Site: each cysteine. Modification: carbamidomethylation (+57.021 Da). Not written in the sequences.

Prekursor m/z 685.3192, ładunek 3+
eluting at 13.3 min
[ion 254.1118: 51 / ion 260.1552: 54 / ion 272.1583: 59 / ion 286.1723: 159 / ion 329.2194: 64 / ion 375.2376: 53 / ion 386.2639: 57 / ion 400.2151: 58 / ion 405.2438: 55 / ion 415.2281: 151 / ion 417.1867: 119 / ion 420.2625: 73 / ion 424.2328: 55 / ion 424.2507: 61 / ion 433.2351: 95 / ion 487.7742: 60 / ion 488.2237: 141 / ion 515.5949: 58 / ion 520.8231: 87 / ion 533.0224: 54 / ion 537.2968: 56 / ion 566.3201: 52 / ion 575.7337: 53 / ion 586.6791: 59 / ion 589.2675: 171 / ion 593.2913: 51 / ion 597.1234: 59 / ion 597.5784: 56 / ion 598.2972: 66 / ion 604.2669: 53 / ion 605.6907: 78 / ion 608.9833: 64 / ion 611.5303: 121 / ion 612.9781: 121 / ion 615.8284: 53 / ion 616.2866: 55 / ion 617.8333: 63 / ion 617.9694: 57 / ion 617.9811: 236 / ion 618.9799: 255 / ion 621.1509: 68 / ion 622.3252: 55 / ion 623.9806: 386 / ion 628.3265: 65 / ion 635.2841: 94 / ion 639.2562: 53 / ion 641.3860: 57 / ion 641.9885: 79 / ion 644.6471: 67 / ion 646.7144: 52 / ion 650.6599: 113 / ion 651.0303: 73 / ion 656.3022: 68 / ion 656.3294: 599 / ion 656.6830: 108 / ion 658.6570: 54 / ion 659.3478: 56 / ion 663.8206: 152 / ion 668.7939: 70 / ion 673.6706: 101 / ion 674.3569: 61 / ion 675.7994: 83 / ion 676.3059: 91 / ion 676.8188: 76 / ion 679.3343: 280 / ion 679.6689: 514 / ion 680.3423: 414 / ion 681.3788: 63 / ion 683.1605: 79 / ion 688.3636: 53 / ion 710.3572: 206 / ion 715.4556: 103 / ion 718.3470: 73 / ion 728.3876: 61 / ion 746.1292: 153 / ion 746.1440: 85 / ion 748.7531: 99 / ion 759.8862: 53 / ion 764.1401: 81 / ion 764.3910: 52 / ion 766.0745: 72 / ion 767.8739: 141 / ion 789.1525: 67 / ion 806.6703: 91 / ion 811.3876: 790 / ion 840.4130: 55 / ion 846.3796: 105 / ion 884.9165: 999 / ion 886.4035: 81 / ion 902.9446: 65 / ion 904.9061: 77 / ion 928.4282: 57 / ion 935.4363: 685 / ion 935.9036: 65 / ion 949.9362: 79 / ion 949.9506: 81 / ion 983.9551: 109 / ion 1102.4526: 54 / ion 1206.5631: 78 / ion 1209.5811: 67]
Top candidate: SPTFSDSTSAVKEKTATCH (firm, 99%)
Mods: only the fixed ones; Calculated monoisotopic mass: 2052.9422 Da; Bonds covered: 9 of 18; Protein match: Microtubule-associated protein 1B (MAP1B, P46821); Protein positions: 1797-1815; Neutral mass: 2052.936 Da; Termini: one end was not made by the enzyme; Stretches of unproven order: S7-A10, V11-K12, E13-C18
Annotation: 846.3796: y7, 537.2968: y9^2+ +VK, 710.3572: y13^2+, 767.8739: y14^2+ +D, 811.3876: y15^2+ +S, 884.9165: y16^2+ +F, 935.4363: y17^2+ +T, 983.9551: y18^2+ +P, 635.2841: b6, 949.9506: b18^2+, 679.3343: prec-H2O^3+, 679.6689: prec-NH3^3+

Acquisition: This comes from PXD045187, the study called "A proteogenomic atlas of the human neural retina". The sample was taken from Homo sapiens. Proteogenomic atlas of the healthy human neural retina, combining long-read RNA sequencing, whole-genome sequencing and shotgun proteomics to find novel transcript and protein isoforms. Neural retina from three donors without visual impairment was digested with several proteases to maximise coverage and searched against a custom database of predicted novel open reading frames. Sample details: material: neural retina; clinical group: healthy (no visual impairment). Digested with chymotrypsin. Data acquired on timsTOF Pro 2.